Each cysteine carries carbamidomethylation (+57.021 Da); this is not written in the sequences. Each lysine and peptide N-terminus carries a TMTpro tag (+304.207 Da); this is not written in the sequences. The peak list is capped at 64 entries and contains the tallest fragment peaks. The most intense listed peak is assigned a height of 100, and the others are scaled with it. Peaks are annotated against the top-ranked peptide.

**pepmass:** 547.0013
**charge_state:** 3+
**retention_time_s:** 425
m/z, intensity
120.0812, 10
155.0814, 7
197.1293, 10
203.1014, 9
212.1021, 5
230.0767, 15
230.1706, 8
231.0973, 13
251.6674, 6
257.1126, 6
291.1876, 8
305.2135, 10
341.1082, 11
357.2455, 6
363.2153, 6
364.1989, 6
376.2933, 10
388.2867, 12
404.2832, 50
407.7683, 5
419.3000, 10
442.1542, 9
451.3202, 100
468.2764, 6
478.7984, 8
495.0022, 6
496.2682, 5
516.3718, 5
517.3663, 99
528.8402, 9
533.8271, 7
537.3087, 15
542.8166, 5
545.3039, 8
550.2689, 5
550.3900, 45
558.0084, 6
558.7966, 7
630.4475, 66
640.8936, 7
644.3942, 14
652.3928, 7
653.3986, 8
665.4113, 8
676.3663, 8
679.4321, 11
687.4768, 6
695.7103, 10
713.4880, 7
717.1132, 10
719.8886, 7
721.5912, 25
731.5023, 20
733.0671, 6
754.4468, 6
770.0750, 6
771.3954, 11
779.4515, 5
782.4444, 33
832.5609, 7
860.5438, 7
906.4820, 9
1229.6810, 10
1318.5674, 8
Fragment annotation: 203.1014 [internal TE-CO], 230.0767 [internal ND], 231.0973 [internal TE], 305.2135 [tag ion], 376.2933 [a1], 404.2832 [b1], 451.3202 [y1], 496.2682 [y6-H2O 2+], 517.3663 [b2], 550.3900 [y2], 630.4475 [b3], 665.4113 [y3], 713.4880 [b4-H2O], 731.5023 [b4], 779.4515 [y4], 860.5438 [b5]
Ranked matches:
* VLITENDVK (0.99)
Mods: only the fixed ones; Formula: C61[13C]14H129N13[15N]4O22; Precursor mass error: -1.7 ppm; Share of listed intensity explained: 53%; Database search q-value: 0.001; Source protein: ATPase WRNIP1 (WRNIP1, Q96S55); Organism: Homo sapiens; Stretches of unproven order: none

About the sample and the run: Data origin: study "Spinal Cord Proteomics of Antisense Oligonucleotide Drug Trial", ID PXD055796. Sample: Homo sapiens. Sample conditions: run type: fraction series; material: spinal cord tissue; extract: high-pH reversed-phase peptide fraction; fraction: 87. The peptides come from proteins digested with trypsin. Fragment spectra were generated by HCD and measured on Orbitrap Astral.